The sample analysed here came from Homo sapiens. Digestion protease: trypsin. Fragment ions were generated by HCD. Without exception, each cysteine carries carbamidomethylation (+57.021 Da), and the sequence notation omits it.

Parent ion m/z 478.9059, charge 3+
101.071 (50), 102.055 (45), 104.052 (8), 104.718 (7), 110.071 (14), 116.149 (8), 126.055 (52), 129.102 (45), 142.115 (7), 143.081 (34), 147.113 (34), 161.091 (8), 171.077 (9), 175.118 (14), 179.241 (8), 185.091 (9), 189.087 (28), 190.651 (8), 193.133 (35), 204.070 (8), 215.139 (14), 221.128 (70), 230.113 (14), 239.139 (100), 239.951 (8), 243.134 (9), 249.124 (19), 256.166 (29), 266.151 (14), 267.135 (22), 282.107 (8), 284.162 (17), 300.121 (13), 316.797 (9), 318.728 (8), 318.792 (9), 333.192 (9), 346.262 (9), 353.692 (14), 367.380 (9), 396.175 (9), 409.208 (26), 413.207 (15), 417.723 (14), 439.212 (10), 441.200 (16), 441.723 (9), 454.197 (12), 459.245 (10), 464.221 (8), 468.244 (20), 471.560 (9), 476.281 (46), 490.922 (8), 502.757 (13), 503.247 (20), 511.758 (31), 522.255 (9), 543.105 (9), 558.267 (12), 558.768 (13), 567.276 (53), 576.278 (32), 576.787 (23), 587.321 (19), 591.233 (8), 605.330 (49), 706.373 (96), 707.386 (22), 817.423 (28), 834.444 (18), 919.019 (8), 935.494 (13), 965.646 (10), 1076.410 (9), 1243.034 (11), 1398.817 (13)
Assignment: (+42.01)-QLESTQTESNKK
How sure: 0.99
Theoretical neutral mass: 1433.6998 Da | Mass error: -2.7 ppm | From protein: Kinesin-1 heavy chain (KIF5B, P33176) | Protein positions: 610-621 | Taxon: Homo sapiens
Peak annotations: y6 = 706.373 | y10-H2O 2+ = 567.276 | immonium Q = 101.071 | y5 = 605.330 | y4 = 476.281 | y1-H2O = 129.102 | immonium E = 102.055 | a1 = 143.081 | y1 = 147.113 | y10 2+ = 576.278 | y9 2+ = 511.758 | a2 = 256.166 | internal-ST = 189.087 | y7-NH3 2+ = 409.208 | b2-NH3 = 267.135 | y9-NH3 2+ = 503.247 | y8 2+ = 468.244 | y5-H2O = 587.321 | y7 = 834.444 | b2 = 284.162 | b3 = 413.207 | y7 2+ = 417.723 | b2-H2O = 266.151 | internal-TQ = 230.113 | internal-LE-CO = 215.139 | y6 2+ = 353.692 | y8 = 935.494 | y9-H2O 2+ = 502.757 | y8-H2O 2+ = 459.245 | b1 = 171.077 | b3-NH3 = 396.175 | internal-LE = 243.134 | internal-ST-CO = 161.091